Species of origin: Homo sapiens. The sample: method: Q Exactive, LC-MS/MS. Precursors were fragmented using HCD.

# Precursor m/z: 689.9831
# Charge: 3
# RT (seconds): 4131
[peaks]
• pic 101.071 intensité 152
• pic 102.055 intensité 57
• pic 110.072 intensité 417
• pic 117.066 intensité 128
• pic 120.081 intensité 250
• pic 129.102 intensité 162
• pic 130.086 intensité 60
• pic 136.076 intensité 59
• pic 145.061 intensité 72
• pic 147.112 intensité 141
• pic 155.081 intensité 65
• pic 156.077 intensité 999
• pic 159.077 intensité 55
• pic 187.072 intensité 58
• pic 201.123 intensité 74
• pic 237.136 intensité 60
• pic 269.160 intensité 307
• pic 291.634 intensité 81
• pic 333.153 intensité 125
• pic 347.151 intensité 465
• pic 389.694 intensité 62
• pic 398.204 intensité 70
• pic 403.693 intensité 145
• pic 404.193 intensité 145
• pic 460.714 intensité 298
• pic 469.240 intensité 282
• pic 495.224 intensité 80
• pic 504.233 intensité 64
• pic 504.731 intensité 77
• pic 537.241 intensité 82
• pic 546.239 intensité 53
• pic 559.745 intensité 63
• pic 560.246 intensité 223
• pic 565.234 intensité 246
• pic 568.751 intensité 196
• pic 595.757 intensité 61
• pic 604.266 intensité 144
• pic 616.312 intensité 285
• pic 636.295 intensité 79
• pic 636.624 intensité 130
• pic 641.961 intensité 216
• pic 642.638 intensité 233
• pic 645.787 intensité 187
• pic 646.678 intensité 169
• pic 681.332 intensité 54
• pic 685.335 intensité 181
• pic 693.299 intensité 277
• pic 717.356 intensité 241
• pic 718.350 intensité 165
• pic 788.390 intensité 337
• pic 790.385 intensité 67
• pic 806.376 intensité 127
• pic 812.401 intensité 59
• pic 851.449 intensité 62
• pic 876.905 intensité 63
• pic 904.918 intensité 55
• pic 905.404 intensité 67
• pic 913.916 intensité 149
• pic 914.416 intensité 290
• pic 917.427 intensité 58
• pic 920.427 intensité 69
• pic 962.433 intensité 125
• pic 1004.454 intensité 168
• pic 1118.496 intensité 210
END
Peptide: GSPGGSEHQINSEATFAELH (confidence 0.99)
Modifications: none
Formula: C87H130N26O33
Calculated monoisotopic mass: 2066.9294 Da
Matched intensity: 52%
Cleavages seen: 12 of 19
Species: Homo sapiens
Order not fixed by the main ion series: G1-S2, G4-I10
Peak labels:
Q immonium	101.071
E immonium	102.055
H immonium	110.072
a2	117.066
F immonium	120.081
b2	145.061
internal-PG	155.081
y1	156.077
y2	269.160
y3	398.204
y4	469.240
internal-PGGSEH	565.234
y5	616.312
y18^3+	641.961
y6	717.356
y7	788.390
y16-NH3^2+	876.905
y17-H2O^2+	904.918
y17-NH3^2+	905.404
y17^2+	913.916
y17^2+ isotope	914.416
y8	917.427
y18^2+	962.433
y9	1004.454
y10	1118.496